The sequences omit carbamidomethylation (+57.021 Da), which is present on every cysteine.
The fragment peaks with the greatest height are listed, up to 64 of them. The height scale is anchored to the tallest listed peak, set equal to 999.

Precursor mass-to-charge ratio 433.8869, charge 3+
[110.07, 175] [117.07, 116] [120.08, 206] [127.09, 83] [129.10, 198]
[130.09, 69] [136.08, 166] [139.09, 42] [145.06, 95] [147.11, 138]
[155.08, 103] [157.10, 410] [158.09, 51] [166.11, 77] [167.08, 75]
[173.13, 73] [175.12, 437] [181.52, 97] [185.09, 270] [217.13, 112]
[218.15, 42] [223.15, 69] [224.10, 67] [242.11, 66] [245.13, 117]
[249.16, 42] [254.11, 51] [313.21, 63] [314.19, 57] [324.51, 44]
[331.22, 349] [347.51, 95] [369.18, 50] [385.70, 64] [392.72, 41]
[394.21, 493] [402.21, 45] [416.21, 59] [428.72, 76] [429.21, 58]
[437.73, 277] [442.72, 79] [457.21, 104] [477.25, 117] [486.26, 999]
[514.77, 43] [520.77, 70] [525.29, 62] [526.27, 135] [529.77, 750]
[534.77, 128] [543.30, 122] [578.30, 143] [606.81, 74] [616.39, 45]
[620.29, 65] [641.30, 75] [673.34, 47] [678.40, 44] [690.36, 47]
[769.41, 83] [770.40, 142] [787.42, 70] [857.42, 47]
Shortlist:
1. SGPSPSPFPDRR: high
Formula: C56H86N18O18; Precursor mass error: +1.6 ppm; Intensity explained: 78%; Taxon: Toxoplasma gondii; Neutral mass: 1298.639 Da
Peak labels: 117.07 [a(2)+] | 120.08 [imm F] | 127.09 [GP-CO internal] | 145.06 [b(2)+] | 155.08 [GP internal] | 157.10 [PS-CO internal] | 158.09 [y(1)-NH3+] | 166.11 [y(2)++] | 167.08 [PS-H2O internal] | 175.12 [y(1)+] | 185.09 [PS internal] | 217.13 [PF-CO internal] | 224.10 [b(3)-H2O+] | 242.11 [b(3)+] | 245.13 [PF internal] | 313.21 [y(2)-H2O+] | 314.19 [y(2)-NH3+] | 331.22 [y(2)+] | 385.70 [y(6)-NH3++] | 394.21 [y(6)++] | 428.72 [y(7)-H2O++] | 429.21 [PSPF internal] | 437.73 [y(7)++] | 457.21 [PFPD internal] | 477.25 [y(8)-H2O++] | 486.26 [y(8)++] | 520.77 [y(9)-H2O++] | 525.29 [y(4)-H2O+] | 526.27 [y(4)-NH3+] | 529.77 [y(9)++] | 543.30 [y(4)+] | 578.30 [y(10)++] | 606.81 [y(11)++] | 641.30 [PSPFPD internal] | 673.34 [y(5)-NH3+] | 690.36 [y(5)+] | 769.41 [y(6)-H2O+] | 770.40 [y(6)-NH3+] | 787.42 [y(6)+] | 857.42 [y(7)-NH3+]

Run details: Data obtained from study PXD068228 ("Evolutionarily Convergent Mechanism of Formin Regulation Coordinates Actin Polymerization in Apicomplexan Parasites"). The sample analysed here came from Toxoplasma gondii ME49. Bead-bound proteins boiled in reducing buffer, partly separated on 12% Bis-Tris gel, Coomassie-stained, excised, reduced, alkylated, trypsin-digested in gel; 2 h C18 nanoLC on Orbitrap Eclipse, data-dependent HCD MS2. Experimental condition: strain: ME49; extract: in-gel tryptic digest. Cleaved with trypsin. What were the spectra measured on? Orbitrap Eclipse.